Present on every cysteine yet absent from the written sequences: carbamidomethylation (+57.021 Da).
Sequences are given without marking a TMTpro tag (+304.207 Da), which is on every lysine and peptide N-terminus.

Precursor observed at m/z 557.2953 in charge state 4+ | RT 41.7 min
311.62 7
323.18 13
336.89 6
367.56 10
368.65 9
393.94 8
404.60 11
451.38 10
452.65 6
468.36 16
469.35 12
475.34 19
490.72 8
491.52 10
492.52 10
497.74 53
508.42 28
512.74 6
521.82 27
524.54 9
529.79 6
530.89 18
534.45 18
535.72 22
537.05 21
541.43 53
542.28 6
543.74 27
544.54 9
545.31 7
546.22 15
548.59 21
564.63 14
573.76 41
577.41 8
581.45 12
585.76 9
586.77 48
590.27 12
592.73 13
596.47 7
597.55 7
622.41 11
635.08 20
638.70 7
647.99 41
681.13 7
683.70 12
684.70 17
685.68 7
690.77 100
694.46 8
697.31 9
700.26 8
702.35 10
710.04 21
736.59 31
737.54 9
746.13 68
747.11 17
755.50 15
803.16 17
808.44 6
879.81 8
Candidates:
1. VAM[Oxidation]NPVDHPHGGGEGK: very strong, 99%
Elemental formula: C83[13C]14H154N24[15N]4O29S | Bond coverage: 9 of 15 | Source protein: Large ribosomal subunit protein uL2 (rplB, A0A5P2DLZ8) | Location: 224-239 | Organism: Streptomyces venezuelae | Order taken from the database: V1-A2, P5-V6, D7-H8, P9-H10, G13-E14
Assignments:
* 451.38 = y1 +K
* 508.42 = y2 +G
* 694.46 = y4 +GE
* 808.44 = y6 +GG
* 521.82 = y8++ +PH
* 647.99 = y10++ +DH
* 746.13 = y12++ +PV
* 497.74 = y12+++
* 803.16 = y13++ +N
* 475.34 = b2 +VA
* 622.41 = b3 +M[Oxidation]
* 736.59 = b4 +N
* 710.04 = b10++
* 573.76 = b14+++
* 737.54 = b4 13C

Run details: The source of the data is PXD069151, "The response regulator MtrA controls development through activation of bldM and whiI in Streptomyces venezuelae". Biological source: Streptomyces venezuelae. The study asks how the response regulator MtrA controls development in Streptomyces venezuelae, whose deletion mutant is bald on R2YE but sporulates on MYM agar. Wild-type and mtrA deletion strains were grown on MYM or R2YE (without glucose) agar and compared by TMT-multiplexed proteomics. Experimental condition: strain: NRRL B-65442; material: mycelium from agar colonies; time: 5 days; mixed channels: wild type and mtrA deletion, each on MYM agar and R2YE agar; genome: NZ_CP018074.1. The peptides come from proteins digested with trypsin. Tandem mass spectra were obtained on Orbitrap Eclipse by means of CID fragmentation. Low-resolution MS/MS; allow 0.5 m/z on fragment masses.